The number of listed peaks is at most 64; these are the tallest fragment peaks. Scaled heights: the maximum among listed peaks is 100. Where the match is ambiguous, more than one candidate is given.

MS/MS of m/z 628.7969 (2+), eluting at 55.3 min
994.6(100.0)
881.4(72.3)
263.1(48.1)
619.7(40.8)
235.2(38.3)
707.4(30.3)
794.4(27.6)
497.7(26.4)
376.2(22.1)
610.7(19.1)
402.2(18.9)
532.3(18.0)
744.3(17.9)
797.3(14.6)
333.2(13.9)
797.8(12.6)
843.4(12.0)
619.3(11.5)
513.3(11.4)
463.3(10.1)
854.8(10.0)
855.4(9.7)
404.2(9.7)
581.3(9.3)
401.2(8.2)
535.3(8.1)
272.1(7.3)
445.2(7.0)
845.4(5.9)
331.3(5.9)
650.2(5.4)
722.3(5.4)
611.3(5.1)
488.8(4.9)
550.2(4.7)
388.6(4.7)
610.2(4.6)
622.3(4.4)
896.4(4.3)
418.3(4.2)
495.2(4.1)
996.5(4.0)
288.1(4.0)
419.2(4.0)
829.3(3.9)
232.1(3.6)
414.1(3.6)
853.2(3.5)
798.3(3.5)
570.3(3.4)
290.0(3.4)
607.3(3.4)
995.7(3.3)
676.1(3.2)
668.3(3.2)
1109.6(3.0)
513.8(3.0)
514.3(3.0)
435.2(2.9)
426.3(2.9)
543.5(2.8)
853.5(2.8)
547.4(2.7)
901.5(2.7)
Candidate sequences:
  YVLSSGDMATGR, secure
Modified residues: none | Monoisotopic mass: 1255.5867 Da | Precursor mass error: -5.9 ppm | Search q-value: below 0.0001 | From protein: NAD(P)-binding domain-containing protein (AB1Y20_013877, A0AB34IE82) | Protein positions: 515-526
Peak assignments:
| m/z | ion |
|---|---|
| 232.1 | y2 |
| 333.2 | y3 |
| 404.2 | y4 |
| 535.3 | y5 |
| 650.2 | y6 |
| 707.4 | y7 |
| 794.4 | y8 |
| 881.4 | y9 |
| 994.6 | y10 |
| 497.7 | y10^2+ |
| 547.4 | y11^2+ |
| 263.1 | b2 |
| 376.2 | b3 |
| 463.3 | b4 |
| 550.2 | b5 |
| 607.3 | b6 |
| 722.3 | b7 |
| 853.5 | b8 |
| 445.2 | b4-H2O |
| 532.3 | b5-H2O |
| 235.2 | a2 |
| 435.2 | a4 |
| 896.4 | a9 |
| 619.7 | p-H2O^2+ |
| 995.7 | y10 isotope |

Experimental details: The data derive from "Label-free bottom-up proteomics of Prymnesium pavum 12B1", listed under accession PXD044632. Source organism: Prymnesium parvum. Sample details: strain: 12B1; material: lyophilized cell pellet; extract: tryptic peptides (urea/SDS lysate). The sample was digested using trypsin. How were the spectra acquired? On Orbitrap Fusion, using CID. Fragment tolerance: 0.5 m/z.